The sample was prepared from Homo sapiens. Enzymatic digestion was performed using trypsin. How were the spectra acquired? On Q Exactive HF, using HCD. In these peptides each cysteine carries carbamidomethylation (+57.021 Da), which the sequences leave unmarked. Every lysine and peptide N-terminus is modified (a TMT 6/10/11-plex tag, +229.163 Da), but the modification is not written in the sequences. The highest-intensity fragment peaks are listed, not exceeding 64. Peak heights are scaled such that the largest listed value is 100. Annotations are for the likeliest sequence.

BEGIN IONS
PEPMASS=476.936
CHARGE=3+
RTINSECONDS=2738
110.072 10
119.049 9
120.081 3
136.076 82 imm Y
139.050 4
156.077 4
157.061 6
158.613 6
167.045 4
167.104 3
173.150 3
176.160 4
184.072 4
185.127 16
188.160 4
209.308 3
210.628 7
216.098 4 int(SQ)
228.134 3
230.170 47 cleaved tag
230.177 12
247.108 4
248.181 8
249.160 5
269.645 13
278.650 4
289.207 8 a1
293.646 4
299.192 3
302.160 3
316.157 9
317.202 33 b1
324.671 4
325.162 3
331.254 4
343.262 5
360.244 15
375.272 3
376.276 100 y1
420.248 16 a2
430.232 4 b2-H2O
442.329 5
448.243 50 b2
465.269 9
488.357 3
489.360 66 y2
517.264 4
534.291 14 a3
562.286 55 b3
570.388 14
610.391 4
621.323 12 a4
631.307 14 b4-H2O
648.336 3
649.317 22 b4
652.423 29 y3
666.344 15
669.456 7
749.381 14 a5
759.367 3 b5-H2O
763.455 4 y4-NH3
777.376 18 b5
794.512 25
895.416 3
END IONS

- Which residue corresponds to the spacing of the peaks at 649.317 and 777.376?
  The gap equals 128.059 and corresponds to glutamine (Q), which has a residue mass of 128.059.

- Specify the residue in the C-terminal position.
  Lysine, symbol K.

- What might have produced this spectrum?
  * SMNSQYLK 99%